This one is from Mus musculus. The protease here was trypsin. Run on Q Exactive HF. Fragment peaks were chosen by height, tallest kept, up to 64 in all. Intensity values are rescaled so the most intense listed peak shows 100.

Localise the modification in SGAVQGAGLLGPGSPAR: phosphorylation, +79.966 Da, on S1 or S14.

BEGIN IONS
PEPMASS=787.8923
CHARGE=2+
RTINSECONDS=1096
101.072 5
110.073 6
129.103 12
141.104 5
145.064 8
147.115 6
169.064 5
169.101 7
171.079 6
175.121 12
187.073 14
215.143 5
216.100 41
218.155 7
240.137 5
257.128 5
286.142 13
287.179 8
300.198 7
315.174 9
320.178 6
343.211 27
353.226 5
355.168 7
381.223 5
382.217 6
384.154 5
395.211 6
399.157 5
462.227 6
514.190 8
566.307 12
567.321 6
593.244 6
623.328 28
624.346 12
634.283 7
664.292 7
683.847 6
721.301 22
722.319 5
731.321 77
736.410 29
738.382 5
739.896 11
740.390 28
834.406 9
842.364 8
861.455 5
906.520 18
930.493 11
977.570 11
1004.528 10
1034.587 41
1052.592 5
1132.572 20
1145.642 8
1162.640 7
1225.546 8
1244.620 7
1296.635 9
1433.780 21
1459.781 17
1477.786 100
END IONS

SGAVQGAGLLGPGS(+79.97)PAR, modified at S14. Putting the modification on S14 matches b3 at 216.100, y7 at 721.301 and y12 at 1132.572; putting it on S1 does not.

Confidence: 99%
Ion assignments:
  101.072 Imm-Q
  145.064 b2
  175.121 y1
  216.100 b3
  257.128 int. QGA
  315.174 b4
  343.211 y3
  566.307 y6-H3PO4
  623.328 y7-H3PO4
  664.292 y6
  721.301 y7
  736.410 y8-H3PO4
  834.406 y8
  906.520 y10-H3PO4
  977.570 y11-H3PO4
  1034.587 y12-H3PO4
  1132.572 y12
  1162.640 y13-H3PO4